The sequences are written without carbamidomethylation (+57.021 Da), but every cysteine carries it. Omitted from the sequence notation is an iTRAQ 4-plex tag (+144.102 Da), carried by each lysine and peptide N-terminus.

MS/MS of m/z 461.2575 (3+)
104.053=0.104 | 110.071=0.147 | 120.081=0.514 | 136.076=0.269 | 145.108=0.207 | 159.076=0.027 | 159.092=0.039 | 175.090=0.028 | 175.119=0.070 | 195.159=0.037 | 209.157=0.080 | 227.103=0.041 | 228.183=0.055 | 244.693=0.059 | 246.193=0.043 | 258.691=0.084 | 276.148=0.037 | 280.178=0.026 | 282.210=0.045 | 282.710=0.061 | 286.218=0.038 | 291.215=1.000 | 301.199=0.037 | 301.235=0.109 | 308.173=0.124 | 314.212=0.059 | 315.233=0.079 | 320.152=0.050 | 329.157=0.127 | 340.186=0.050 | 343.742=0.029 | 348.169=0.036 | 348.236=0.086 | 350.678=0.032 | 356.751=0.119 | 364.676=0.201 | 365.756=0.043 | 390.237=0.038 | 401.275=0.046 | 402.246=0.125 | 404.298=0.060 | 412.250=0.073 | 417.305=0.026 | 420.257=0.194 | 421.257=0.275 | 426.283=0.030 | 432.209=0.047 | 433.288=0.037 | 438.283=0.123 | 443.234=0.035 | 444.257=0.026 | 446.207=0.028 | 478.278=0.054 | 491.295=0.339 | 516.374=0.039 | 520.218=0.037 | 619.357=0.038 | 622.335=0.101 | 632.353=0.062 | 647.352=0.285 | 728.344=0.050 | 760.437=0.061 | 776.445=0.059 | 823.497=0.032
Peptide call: YLPELMAEK
Posterior probability: 99%
Also possible: n/a
Molecular formula: C58[13C]6H104N12[15N]2O17S; Calculated mass: 1380.7567 Da; Explained intensity: 50%; Backbone bonds with an ion: 7 of 8; Precursor neutral mass: 1380.751 Da
Fragment matches:
104.053: imm(M)
136.076: imm(Y)
145.108: tag ion
227.103: PE internal
280.178: a1
291.215: y1
308.173: b1
340.186: LPE internal
402.246: y2-H2O
420.257: y2
421.257: b2
491.295: y3
619.357: a4
622.335: y4
647.352: b4
760.437: b5

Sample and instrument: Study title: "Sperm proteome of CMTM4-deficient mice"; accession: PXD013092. Species sampled: Mus musculus. Conditions of this sample: material: sperm; itraq mix: Cmtm4 knockout and wild type. Proteins were digested with trypsin. Instrument used: Q Exactive.